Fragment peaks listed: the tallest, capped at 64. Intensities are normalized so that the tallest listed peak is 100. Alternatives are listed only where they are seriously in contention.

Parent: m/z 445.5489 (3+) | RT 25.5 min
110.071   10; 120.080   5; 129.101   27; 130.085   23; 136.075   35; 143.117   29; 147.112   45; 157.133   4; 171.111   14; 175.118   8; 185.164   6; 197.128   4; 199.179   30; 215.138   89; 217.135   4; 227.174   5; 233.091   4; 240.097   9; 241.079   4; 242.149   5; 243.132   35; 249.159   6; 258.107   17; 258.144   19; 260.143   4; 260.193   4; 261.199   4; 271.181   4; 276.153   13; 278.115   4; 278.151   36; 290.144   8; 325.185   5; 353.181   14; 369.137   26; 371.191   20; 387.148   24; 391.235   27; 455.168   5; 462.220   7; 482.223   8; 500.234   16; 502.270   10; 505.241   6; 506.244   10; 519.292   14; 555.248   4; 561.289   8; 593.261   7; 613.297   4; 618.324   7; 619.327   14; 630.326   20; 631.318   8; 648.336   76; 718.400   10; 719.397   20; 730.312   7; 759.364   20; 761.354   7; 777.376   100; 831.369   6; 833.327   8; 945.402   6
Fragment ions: 147.11 (y(1)+ +K), 276.15 (y(2)+ +E), 462.22 (y(4)+ +AD), 593.26 (y(5)+ +M), 730.31 (y(6)+ +H), 831.37 (y(7)+ +T), 945.40 (y(8)+ +N), 227.17 (b(2)+ +LI), 129.10 (y(1)-H2O+), 130.09 (y(1)-NH3+), 258.14 (y(2)-H2O+), 199.18 (a(2)+), 455.17 (int. HMAD), 110.07 (Imm-H), 136.08 (Imm-Y)
Likeliest peptide: LIYNTHMADEK, near certain
Mods: none; Formula: C58H91N15O19S; Explained intensity: 24%; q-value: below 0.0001; Source protein: Cytoskeleton-associated protein 5 (CKAP5, Q14008); Protein positions: 1594-1604; Organism: Homo sapiens; Order taken from the database: A8-D9

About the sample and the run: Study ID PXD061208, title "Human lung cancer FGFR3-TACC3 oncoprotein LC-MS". The origin of the sample is Homo sapiens. enzyme=trypsin. Fragment spectra were generated by HCD and measured on Orbitrap Exploris 480.